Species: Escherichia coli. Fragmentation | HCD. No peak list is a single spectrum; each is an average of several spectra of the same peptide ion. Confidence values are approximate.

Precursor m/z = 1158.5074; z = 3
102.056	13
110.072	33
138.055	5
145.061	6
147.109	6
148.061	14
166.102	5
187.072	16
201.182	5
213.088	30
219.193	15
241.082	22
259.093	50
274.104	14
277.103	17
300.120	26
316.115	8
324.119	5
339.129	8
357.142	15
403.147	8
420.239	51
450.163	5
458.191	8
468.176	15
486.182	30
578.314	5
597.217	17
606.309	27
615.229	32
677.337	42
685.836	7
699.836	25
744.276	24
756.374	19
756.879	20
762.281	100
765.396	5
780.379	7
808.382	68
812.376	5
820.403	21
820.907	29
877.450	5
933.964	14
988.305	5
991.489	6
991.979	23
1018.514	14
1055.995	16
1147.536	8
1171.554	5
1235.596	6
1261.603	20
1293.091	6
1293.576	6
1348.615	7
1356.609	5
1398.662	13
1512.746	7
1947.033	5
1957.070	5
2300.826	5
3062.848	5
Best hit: [+304.2054]-DGEAMPIENHLQLNDETEENQPDSGEEE, 0.99
Modifications: an iTRAQ 8-plex tag on the N-terminus
Theoretical neutral mass: 3472.5003 Da
Order not shown by the fragments: G2-E3, P6-I7, L13-N14, T17-E19, N20-Q21, P22-E26
Peaks accounted for:
- immonium E, 102.056
- immonium H, 110.072
- internal SG, 145.061
- y1+, 148.061
- internal GE, 187.072
- internal PD, 213.088
- y2-H2O+, 259.093
- internal SGE, 274.104
- y2+, 277.103
- internal PDS, 300.120
- internal GEE, 316.115
- internal PDSG, 357.142
- internal SGEE, 403.147
- b1+, 420.239
- internal PDSGE, 486.182
- a3+, 578.314
- b3+, 606.309
- internal PDSGEE, 615.229
- b4+, 677.337
- b10++, 699.836
- y7-H2O+, 744.276
- b11++, 756.374
- b11++ isotope, 756.879
- y7+, 762.281
- a5+, 780.379
- b5+, 808.382
- b12++, 820.403
- b12++ isotope, 820.907
- b14++, 933.964
- b15++, 991.489
- b7+, 1018.514
- b16++, 1055.995
- b8+, 1147.536
- b19++, 1235.596
- b9+, 1261.603
- b21++, 1356.609
- b10+, 1398.662